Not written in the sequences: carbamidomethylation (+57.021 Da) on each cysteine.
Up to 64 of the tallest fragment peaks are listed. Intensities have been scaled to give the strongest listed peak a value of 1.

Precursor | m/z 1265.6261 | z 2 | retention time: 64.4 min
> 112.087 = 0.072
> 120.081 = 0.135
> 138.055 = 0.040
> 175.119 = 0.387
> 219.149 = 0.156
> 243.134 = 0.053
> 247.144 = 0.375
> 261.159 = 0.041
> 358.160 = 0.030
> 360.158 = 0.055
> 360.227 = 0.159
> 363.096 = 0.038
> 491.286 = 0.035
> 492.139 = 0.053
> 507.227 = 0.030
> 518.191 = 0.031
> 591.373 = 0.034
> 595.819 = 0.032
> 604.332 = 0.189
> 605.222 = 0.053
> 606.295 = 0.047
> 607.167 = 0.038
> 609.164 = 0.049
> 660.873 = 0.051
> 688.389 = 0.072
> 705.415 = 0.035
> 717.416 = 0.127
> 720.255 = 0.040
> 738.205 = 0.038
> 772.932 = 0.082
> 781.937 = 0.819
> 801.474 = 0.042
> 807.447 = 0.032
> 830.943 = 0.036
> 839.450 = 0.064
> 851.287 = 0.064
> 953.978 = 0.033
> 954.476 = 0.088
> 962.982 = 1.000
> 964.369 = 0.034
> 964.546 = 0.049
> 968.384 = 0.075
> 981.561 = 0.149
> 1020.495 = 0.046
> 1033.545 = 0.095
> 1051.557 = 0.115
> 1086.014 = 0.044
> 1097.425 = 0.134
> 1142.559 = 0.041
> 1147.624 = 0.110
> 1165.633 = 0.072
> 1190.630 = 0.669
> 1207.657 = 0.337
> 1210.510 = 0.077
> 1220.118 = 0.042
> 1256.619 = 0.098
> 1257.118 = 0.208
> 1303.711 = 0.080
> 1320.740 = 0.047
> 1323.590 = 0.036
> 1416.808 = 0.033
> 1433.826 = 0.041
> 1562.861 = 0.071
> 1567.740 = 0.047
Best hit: VFIMDSCDELIPEYLNFIRGV (confident, 99%)
Formula: C115H176N26O34S2
Matched intensity: 82%
Backbone bonds with an ion: 11 of 20
Species: Homo sapiens
Measured neutral mass: 2529.238 Da
Order not shown by the fragments: V1-F2, S6-C7, P12-E13, Y14-L15, N16-V21
What each peak is: {"y6": 705.415, "y8": 981.561, "y10": 1207.657, "y10(2+)": 604.332, "y11": 1320.740, "y11(2+)": 660.873, "y12": 1433.826, "y12(2+)": 717.416, "y13": 1562.861, "y13(2+)": 781.937, "y14(2+)": 839.450, "y16(2+)": 962.982, "y17(2+)": 1020.495, "y18(2+)": 1086.014, "y19(2+)": 1142.559, "b2": 247.144, "b3": 360.227, "b5": 606.295, "b8": 968.384, "b9": 1097.425, "b10": 1210.510, "b11": 1323.590, "y6-NH3": 688.389, "y7-NH3": 801.474, "y10-NH3": 1190.630, "y10-NH3(2+)": 595.819, "y11-NH3": 1303.711, "y12-NH3": 1416.808, "y13-H2O(2+)": 772.932, "y14-NH3(2+)": 830.943, "y16-H2O(2+)": 953.978, "y16-NH3(2+)": 954.476, "a2": 219.149, "prec-H2O(2+)": 1256.619, "prec-NH3(2+)": 1257.118, "int(EL)": 243.134, "int(FI)": 261.159, "int(DEL)": 358.160, "int(IMD)": 360.158, "int(DSC)": 363.096, "int(SCDE)": 492.139, "int(FIMD)": 507.227, "int(CDEL)": 518.191, "immonium R-NH3": 112.087, "immonium F": 120.081}

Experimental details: Species sampled: Homo sapiens. Sample details: strain: HEK293; material: cells; extract: total proteome; method: SILAC labelling; fraction: 02. Fragmentation type: HCD.